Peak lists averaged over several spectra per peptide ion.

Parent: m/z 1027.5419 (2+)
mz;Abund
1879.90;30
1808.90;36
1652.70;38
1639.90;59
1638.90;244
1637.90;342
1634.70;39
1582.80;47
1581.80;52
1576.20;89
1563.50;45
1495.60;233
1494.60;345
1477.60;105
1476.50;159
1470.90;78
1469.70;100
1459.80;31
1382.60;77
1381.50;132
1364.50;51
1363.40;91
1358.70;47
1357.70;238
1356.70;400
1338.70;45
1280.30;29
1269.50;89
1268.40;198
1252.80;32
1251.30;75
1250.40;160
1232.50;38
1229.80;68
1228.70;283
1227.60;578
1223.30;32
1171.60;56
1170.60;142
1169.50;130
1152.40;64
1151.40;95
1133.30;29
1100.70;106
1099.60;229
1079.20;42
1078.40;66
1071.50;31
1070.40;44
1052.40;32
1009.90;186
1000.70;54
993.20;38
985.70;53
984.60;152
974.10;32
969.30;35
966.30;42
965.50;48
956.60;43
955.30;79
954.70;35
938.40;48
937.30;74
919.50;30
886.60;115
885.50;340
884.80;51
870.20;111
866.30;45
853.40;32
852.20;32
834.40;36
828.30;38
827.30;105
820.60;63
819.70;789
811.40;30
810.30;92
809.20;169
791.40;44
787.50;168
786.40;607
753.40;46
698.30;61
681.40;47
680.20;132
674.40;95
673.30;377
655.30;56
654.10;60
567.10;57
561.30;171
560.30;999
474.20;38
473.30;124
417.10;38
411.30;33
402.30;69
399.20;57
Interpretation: EDATPALEGADVVLISAGVAR, almost certain, 99%
PTMs: none
Formula: C88H148N24O32
Cleavages seen: 16 of 20
Source protein: Malate dehydrogenase (mdh, P61889)
Residues whose order the peaks leave open: E1-A3, P5-A6, G18-V19
Ion assignments: 560.30 y6 | 819.70 y17^2+ | 786.40 y8 | 1227.60 y13 | 1356.70 y14 | 673.30 y7 | 1494.60 b15 | 1637.90 y17 | 885.50 y9 | 1228.70 y13 13C | 1638.90 y17 13C | 1357.70 y14 13C | 1495.60 b15 13C | 1099.60 y11 | 1268.40 b13 | 561.30 y6 13C | 809.20 b8-18 | 787.50 y8 13C | 984.60 y10 | 1170.60 y12 | 1381.50 b14 | 680.20 b7-18 | 1169.50 b12 | 473.30 y5 | 886.60 y9 13C | 870.20 y18^2+ | 1100.70 y11 13C | 827.30 b8 | 1469.70 y15 | 1151.40 b12-18 | 674.40 y7 13C | 810.30 b8-18 13C | 1269.50 b13 13C | 955.30 b10 | 1382.60 b14 13C | 937.30 b10-18 | 402.30 y4 | 1152.40 b12-18 13C | 698.30 b7 | 399.20 b4-18 | 567.10 b6-18 | 1171.60 y12 13C | 985.70 y10 13C | 1581.80 b16 | 938.40 b10-18 13C | 1582.80 b16 13C | 1338.70 y14-18 | 866.30 b9-18 | 1070.40 b11 | 1634.70 b17-18 | 1652.70 b17 | 417.10 b4 | 828.30 b8 13C | 474.20 y5 13C | 1808.90 b19 | 1052.40 b11-18 | 1071.50 b11 13C | 1879.90 b20

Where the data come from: The specimen is from Escherichia coli. Fragmentation = CID. The fragment scans are low resolution (about ±0.5 m/z).